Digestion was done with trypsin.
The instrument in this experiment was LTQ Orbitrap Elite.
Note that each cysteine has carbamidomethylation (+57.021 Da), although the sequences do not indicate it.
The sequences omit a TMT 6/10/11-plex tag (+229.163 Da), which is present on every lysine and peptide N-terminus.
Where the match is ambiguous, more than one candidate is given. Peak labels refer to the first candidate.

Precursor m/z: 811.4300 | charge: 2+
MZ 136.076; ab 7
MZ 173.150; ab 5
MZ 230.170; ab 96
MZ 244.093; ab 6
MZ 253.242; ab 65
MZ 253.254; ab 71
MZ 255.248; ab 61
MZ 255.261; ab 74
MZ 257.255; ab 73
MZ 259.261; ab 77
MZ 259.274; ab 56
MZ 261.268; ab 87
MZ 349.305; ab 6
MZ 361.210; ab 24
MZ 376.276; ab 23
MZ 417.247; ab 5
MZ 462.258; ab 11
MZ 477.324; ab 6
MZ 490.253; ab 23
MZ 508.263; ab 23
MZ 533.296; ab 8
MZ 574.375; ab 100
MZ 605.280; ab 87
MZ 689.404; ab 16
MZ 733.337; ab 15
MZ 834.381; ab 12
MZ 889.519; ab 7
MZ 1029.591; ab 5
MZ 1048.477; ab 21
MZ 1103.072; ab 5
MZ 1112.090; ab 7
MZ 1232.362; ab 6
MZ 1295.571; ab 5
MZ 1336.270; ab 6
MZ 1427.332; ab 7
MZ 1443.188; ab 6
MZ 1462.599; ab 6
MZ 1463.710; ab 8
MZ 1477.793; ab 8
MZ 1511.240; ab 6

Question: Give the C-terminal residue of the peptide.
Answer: Lysine (K)

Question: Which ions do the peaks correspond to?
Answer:
- y3, 574.375
- cleaved tag, 230.170
- b3, 605.280
- b1, 361.210
- b2, 490.253
- y1, 376.276
- b7, 1048.477
- y4, 689.404
- b4, 733.337
- b5, 834.381
- a2, 462.258
- y6, 889.519
- y2, 477.324

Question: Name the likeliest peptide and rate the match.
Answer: MEN[+0.9840]QTVDPTK (99%)

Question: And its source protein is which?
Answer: Annexin (MGAL_10B077544, A0A8B6CAA6), residues 329 to 338; it is shared, with other genes numbering 1.

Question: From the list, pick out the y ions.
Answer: y1, y2, y3, y4 and y6.

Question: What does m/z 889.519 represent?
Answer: Ion: y6. m/z: 889.519. Corresponds to the last 6 residues (TVDPTK), charge 1+.